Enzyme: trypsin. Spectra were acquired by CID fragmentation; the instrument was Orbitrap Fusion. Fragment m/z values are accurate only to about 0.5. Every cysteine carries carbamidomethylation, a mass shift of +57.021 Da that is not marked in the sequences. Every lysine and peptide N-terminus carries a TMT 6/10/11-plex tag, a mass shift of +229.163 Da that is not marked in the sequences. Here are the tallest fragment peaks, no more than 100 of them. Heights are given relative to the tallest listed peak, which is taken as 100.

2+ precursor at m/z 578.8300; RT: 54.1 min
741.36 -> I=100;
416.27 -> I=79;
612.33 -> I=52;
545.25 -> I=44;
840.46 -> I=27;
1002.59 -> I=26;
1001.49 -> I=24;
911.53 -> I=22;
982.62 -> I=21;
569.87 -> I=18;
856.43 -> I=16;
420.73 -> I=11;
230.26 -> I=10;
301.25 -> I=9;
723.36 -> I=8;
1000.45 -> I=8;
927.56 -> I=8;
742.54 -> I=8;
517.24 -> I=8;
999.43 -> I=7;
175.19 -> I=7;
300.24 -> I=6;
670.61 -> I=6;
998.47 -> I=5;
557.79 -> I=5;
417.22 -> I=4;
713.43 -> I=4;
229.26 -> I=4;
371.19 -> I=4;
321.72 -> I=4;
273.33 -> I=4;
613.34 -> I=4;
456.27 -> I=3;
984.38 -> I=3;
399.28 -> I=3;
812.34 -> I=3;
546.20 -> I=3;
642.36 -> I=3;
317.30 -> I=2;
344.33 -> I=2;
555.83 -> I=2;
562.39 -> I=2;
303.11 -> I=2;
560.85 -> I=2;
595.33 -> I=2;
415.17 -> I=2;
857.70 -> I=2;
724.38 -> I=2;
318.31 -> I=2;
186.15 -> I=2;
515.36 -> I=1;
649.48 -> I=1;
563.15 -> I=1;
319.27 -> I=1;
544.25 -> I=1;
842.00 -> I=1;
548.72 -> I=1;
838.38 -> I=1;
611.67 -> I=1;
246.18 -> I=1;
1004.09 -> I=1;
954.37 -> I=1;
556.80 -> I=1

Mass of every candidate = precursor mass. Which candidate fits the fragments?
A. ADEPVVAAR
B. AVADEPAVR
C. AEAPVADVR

(A)

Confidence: 99%
Explained peaks: 175.19 = y1, 246.18 = y2, 317.30 = y3, 612.33 = y6, 371.19 = y7++, 856.43 = y8, 301.25 = b1, 545.25 = b3, 642.36 = b4, 840.46 = b6, 911.53 = b7, 982.62 = b8, 300.24 = y3-NH3, 399.28 = y4-NH3, 723.36 = b5-H2O, 273.33 = a1, 517.24 = a3, 713.43 = a5, 416.27 = y4 or b2, 741.36 = y7 or b5, 569.87 = precursor-H2O++, 546.20 = b3 isotope, 613.34 = y6 isotope